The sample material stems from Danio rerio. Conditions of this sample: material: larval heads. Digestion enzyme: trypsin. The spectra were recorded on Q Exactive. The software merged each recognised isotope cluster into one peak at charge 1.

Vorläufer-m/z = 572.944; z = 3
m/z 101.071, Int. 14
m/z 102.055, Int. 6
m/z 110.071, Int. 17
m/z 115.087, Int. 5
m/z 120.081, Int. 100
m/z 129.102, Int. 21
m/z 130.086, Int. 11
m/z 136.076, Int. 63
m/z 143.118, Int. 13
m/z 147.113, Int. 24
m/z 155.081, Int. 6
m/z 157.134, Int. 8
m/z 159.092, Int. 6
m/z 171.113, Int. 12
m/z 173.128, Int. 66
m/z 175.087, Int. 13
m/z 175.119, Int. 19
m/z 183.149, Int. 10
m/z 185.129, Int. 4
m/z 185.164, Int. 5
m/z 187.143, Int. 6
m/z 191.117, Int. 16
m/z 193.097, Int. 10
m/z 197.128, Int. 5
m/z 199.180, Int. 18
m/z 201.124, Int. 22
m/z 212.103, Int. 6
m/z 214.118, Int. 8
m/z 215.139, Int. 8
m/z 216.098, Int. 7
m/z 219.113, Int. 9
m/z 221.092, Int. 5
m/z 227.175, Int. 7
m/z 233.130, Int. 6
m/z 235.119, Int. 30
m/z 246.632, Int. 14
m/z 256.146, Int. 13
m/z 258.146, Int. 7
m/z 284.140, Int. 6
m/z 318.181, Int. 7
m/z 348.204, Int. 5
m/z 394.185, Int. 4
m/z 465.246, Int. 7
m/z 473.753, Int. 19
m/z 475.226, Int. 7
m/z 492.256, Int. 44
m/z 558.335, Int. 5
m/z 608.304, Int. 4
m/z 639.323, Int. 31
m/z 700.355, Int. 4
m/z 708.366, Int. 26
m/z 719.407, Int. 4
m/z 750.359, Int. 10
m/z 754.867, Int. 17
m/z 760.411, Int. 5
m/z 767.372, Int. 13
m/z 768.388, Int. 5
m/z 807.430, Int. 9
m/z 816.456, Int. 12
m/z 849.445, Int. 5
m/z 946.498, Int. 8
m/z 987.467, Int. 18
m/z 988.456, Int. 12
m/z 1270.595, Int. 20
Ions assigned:
ion	m/z
y1	147.113
y6	708.366
y7	807.430
y10^2+	608.304
b2	201.124
y1-H2O	129.102
y1-NH3	130.086
y13-NH3^2+	750.359
a2	173.128
int FVA	318.181
immonium Q	101.071
immonium E	102.055
immonium F	120.081
Assignment: SLETAM[Oxidation]NFVAQNTFK
Confidence: high, 90%
Modifications: oxidation on M6; Chemical formula: C75H117N19O25S; Explained intensity: 35%; Bond coverage: 5 of 14; Protein: Uncharacterized protein col6a3 isoform X1 (col6a3, A0AC58GGD6); Residues: 13058-13072; Neutral mass: 1715.810 Da; Residues the ladder does not order: S1-L2, E3-A5, M6-F8, A10-F14